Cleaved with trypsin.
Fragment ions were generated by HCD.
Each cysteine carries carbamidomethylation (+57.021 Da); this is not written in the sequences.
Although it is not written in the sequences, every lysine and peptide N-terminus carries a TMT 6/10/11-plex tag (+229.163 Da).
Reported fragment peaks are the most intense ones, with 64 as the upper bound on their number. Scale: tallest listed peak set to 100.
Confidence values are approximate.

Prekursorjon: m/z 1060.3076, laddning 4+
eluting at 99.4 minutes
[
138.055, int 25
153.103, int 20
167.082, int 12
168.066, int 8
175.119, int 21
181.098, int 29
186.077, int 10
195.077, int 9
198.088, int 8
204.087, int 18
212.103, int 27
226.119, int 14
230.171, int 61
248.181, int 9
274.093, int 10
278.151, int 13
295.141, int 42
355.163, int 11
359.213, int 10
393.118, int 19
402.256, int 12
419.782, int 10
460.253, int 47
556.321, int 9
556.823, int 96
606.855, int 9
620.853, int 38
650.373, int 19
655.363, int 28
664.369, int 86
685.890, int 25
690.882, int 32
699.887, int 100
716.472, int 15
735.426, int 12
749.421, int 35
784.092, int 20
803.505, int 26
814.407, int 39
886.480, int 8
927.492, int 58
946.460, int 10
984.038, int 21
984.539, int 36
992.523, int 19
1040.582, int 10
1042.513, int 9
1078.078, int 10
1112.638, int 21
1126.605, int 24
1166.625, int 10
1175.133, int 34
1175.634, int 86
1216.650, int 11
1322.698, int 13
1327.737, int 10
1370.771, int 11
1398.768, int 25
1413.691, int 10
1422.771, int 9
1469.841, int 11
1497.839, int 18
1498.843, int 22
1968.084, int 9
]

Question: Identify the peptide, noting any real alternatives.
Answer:
#1 EKSPPDQSAVPNT(ph)PPSTPVKLEEDLPQEPTSR	99%

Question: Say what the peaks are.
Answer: 175.119 = y1; 212.103 = internal PN; 226.119 = internal PQ; 230.171 = cleaved tag; 355.163 = internal PQE; 359.213 = b1; 393.118 = internal PNT(ph); 402.256 = b3++; 460.253 = y4; 556.823 = b6++; 620.853 = b7++; 655.363 = b8-H2O++; 664.369 = b8++; 690.882 = b9-H2O++; 699.887 = b9++; 716.472 = b2; 749.421 = b10++; 803.505 = b3; 814.407 = y7; 927.492 = y8; 984.038 = y15++; 984.539 = y15++ M+1; 1042.513 = y9; 1078.078 = y17++; 1112.638 = b6; 1126.605 = y18++; 1166.625 = y19-NH3++; 1175.133 = y19++; 1175.634 = y19++ M+1; 1216.650 = y20-H3PO4++; 1327.737 = b8; 1370.771 = a9; 1398.768 = b9; 1413.691 = y12; 1469.841 = a10; 1497.839 = b10; 1498.843 = b10 M+1